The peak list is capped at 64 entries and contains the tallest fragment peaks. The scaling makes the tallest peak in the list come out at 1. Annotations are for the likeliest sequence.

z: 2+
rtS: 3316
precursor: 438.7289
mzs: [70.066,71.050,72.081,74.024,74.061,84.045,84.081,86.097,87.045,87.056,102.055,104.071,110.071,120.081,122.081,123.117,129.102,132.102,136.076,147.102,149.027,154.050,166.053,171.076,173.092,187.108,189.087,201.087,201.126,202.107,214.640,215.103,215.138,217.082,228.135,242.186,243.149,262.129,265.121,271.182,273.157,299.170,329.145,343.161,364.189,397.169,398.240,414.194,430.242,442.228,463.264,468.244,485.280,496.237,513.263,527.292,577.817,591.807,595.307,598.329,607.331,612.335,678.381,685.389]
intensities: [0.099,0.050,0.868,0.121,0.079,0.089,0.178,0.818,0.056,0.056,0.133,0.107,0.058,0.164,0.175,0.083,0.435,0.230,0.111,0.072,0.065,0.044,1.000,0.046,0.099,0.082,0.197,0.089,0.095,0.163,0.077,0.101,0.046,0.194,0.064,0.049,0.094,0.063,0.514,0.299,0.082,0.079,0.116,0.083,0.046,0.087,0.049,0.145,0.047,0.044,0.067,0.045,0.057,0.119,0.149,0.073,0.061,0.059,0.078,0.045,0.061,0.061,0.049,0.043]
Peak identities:
- 72.081: V immonium
- 86.097: L/I immonium
- 87.056: N immonium
- 102.055: y1-CH4SO
- 166.053: y1
- 187.108: a2
- 215.103: b2
- 228.135: internal-NL
- 265.121: y2
- 299.170: internal-NLA
- 329.145: b3
- 343.161: internal-DNL
- 364.189: y3
- 398.240: internal-NLAV
- 442.228: b4
- 496.237: b5-NH3
- 513.263: b5
- 595.307: b6-NH3
- 612.335: b6
ID: VDNLAVVM(ox)
Confidence: 99%
Mods: oxidation on M8
Molecular formula: C37H65N9O13S
Precursor error: +1.1 ppm
Explained intensity: 49%
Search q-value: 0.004
Protein: Sestrin-2 (SESN2, P58004)
Taxon: Homo sapiens
Observed mass: 875.443 Da

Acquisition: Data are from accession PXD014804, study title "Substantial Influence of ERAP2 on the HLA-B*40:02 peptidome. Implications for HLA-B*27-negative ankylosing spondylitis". The sample under study is from Homo sapiens. Sample conditions: strain: HMy2.C1R transfected with HLA-B*40:02; material: B lymphoblastoid cells; extract: HLA class I-bound peptides (W6/32 immunoaffinity, acid elution). No enzymatic digestion preceded the measurement of these peptides. Mass spectrometer: Q Exactive. Fragmentation method: HCD.